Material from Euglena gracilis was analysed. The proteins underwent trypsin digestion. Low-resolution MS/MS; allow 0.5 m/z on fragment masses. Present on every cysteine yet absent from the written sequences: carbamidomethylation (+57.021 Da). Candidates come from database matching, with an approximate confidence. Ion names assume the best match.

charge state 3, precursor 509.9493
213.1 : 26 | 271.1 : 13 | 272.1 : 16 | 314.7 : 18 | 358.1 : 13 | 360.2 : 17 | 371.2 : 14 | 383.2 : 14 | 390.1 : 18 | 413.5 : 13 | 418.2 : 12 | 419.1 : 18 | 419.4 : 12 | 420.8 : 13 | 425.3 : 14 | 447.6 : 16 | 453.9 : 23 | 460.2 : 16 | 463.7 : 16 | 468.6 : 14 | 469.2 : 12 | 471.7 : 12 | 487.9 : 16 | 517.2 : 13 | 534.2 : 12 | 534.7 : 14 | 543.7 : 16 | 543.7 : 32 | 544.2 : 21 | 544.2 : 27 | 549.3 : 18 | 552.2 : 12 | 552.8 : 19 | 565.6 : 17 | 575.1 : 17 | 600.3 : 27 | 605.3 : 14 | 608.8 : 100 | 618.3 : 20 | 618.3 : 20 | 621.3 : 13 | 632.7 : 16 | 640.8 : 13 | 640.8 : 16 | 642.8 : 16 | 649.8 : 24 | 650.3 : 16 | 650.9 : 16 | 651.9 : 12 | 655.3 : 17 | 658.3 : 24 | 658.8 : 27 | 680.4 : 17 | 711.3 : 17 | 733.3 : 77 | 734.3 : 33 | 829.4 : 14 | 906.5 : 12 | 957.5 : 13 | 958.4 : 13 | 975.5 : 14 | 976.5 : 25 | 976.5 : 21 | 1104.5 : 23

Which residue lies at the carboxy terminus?
That is arginine (R).

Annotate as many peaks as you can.
418.2 y3
517.2 y4
618.3 y5
733.3 y6
975.5 y7
552.2 y8++
608.8 y9++
658.3 y10++
213.1 b2
425.3 b4
271.1 y2-H2O
272.1 y2-NH3
543.7 y8-NH3++ or y8-H2O++
734.3 y6 13C

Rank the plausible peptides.
  IVVIQK[GG]DTVENR	secure, 99%

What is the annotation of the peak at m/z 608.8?
The ion at m/z 608.8 is y9++, corresponding to the last 9 residues (IQKDTVENR), charge 2+.

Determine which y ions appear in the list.
y3, y4, y5, y6, y7, y8, y9 and y10.